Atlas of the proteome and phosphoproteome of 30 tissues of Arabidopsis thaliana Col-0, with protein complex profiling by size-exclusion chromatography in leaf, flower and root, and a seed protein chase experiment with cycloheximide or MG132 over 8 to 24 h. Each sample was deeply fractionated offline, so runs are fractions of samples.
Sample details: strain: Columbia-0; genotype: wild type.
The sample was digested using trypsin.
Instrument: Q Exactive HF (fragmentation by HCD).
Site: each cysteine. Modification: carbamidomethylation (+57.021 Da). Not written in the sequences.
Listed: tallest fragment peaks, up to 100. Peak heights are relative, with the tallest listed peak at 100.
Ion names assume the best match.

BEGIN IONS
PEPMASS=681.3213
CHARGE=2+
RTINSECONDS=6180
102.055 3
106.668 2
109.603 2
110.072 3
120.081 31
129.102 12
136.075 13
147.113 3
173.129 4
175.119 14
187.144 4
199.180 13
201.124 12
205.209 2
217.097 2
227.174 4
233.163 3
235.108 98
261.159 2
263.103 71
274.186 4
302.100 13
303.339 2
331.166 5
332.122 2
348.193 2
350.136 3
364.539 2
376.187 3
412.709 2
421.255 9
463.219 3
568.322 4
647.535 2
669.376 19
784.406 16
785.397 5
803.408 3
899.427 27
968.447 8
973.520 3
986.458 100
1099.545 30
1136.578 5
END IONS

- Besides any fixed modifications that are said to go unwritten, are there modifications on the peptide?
  Yes. Modification list: deamidation on N1.

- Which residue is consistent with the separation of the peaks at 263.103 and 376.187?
  The two peaks differ by 113.084; this matches leucine or isoleucine (L/I), residue mass 113.084.

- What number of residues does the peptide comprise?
  It has 11 residues.

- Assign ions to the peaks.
  986.458  y8
235.108  a2
263.103  b2
120.081  F immonium
1099.545  y9
899.427  y7
669.376  y5
784.406  y6
175.119  y1
201.124  IS internal
421.255  y3
968.447  y8-18
568.322  y4
274.186  y2
173.129  IS-28 internal
463.219  b4
376.187  b3
233.163  FI-28 internal
261.159  FI internal
348.193  a3

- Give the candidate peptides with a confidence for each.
  N(deam)FISDDTFFVR 0.98

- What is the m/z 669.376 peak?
  Peak m/z 669.376 -> y5: the last 5 residues (TFFVR), charge 1+.

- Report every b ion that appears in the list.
  b2, b3 and b4.